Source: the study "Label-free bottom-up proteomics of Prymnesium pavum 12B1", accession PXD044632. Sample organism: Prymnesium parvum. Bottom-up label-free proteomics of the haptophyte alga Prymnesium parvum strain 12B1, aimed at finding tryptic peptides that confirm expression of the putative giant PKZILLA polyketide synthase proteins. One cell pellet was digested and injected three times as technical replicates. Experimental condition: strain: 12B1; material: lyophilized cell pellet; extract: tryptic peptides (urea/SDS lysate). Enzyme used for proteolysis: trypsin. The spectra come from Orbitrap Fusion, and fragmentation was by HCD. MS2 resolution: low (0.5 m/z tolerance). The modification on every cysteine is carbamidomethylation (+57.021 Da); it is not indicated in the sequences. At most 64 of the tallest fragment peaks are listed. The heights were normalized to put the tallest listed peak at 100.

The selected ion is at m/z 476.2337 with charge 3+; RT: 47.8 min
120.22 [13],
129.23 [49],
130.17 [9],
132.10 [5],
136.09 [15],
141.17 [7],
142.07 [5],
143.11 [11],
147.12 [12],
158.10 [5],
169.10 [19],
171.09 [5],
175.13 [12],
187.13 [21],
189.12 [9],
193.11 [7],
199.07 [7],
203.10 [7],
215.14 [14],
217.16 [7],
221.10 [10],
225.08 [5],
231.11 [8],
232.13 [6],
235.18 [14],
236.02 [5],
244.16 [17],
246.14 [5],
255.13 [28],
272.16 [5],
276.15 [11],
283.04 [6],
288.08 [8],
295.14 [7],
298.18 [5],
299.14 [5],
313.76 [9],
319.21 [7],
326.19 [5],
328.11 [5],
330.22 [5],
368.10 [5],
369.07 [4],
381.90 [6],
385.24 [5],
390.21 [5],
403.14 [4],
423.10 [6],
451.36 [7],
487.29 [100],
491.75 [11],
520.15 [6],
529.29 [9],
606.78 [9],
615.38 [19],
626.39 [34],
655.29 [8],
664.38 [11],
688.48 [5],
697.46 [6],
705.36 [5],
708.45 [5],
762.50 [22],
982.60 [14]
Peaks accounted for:
y1+ +R	175.13
y3+ +SG	319.21
y4+ +A	390.21
y5+ +P	487.29
y5++	244.16
y6+ +K	615.38
y7+ +F	762.50
y7++	381.90
y7+++	255.13
y9+ +GY	982.60
y9++	491.75
y11++ +TE	606.78
y12++ +D	664.38
b2+ +VD	215.14
b12++	626.39
y1-NH3+	158.10
b3-H2O+	298.18
a2+	187.13
imm. F	120.22
imm. Y	136.09
Possible peptides:
1. VDTEGYFKPASGR | 99%
Modifications: none
Elemental formula: C63H95N17O21
Calculated monoisotopic mass: 1425.6888 Da
Error: -6.7 ppm
Intensity explained: 51%
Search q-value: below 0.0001
Protein match: GST N-terminal domain-containing protein (AB1Y20_001220, A0AB34K7J5)
Residues: 103-115
Observed mass: 1425.679 Da
Residues whose order the peaks leave open: T3-E4, G5-Y6, S11-G12